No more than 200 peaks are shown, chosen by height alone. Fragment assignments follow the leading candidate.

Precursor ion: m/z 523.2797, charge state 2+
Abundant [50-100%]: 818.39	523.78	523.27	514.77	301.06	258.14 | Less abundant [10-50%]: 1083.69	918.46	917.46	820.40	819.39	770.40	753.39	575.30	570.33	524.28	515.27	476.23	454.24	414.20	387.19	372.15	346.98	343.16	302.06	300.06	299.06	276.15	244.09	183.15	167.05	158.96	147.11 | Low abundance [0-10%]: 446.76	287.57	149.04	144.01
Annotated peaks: 147.11 y1 +K, 276.15 y2 +E, 476.23 y4 +AE, 575.30 y5 +V, 818.39 y7 +DQ, 917.46 y8 +V, 570.33 b5, 770.40 b7 +AE, 258.14 y2-H2O, 387.19 y3-H2O, 514.77 prec-NH3++, 523.27 prec++, 244.09 internal DQ, 343.16 internal VDQ, 414.20 internal DQVA, 515.27 prec-NH3++ 13C, 523.78 prec++ 13C, 524.28 prec++ 13C2, 819.39 y7 13C, 820.40 y7 13C2, 918.46 y8 13C
Best hit: KVDQVAEEK
P(correct): 99%
Matched intensity: 73%
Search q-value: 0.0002

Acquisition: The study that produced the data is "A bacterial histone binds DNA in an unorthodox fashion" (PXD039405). Experimental condition: organism: Bdellovibrio bacteriovorus; material: cells; extract: whole cell extract; method: Q Exactive, HCD, 120 min gradient. Cleaved with trypsin. Fragmentation method: HCD.